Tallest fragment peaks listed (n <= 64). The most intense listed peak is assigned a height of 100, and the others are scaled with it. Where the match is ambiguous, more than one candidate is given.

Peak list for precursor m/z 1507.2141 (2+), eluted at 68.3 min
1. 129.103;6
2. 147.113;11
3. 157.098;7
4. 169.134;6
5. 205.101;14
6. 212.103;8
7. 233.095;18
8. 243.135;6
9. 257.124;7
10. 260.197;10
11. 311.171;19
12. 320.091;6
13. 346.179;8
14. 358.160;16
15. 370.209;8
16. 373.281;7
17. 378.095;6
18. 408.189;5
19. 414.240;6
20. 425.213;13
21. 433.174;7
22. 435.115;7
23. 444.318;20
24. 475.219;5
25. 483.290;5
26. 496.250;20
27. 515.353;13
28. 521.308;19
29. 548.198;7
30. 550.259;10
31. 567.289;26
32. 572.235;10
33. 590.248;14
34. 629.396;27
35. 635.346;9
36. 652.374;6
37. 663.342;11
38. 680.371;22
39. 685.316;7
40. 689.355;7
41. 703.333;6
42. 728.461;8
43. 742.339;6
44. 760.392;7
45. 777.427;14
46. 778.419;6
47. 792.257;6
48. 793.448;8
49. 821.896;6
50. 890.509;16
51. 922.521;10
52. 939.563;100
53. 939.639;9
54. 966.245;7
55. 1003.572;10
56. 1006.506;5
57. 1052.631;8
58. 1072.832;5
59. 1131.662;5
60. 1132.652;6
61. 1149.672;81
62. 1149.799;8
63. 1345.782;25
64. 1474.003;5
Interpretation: TMLEDLGM[Oxidation]DDEGDDDPVPLPNVNAAILK [confident]
Protein match: S-phase kinase-associated protein 1 (SKP1, P63208)
Residues: 29-56
Neutral mass: 3012.414 Da
Annotation: 129.103 = y1-H2O, 147.113 = y1, 205.101 = a2, 233.095 = b2, 257.124 = int. NAA, 260.197 = y2, 311.171 = int. PNV, 320.091 = int. GM[Oxidation]D, 346.179 = b3, 358.160 = int. LED, 370.209 = int. NAAI, 373.281 = y3, 378.095 = int. M[Oxidation]DD, 425.213 = int. PNVN, 433.174 = int. DLGM[Oxidation], 435.115 = int. GM[Oxidation]DD, 444.318 = y4, 475.219 = b4, 496.250 = int. PNVNA, 515.353 = y5, 521.308 = int. PLPNV, 567.289 = int. PNVNAA, 572.235 = b5-H2O, 590.248 = b5, 629.396 = y6, 635.346 = int. PLPNVN, 685.316 = b6-H2O, 703.333 = b6, 728.461 = y7, 742.339 = b7-H2O, 939.563 = y9, 1052.631 = y10

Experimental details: Sample species: Homo sapiens. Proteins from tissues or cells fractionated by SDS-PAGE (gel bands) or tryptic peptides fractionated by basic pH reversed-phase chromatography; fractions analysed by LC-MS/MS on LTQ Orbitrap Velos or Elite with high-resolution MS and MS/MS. Recorded for this sample: clinical group: histologically normal; time: fetal; material: liver; extract: basic reversed-phase peptide fractionation; method: basic reversed-phase fractionation, LTQ Orbitrap Elite; fraction: 14. The enzyme used for digestion was trypsin. Ion dissociation was performed by HCD.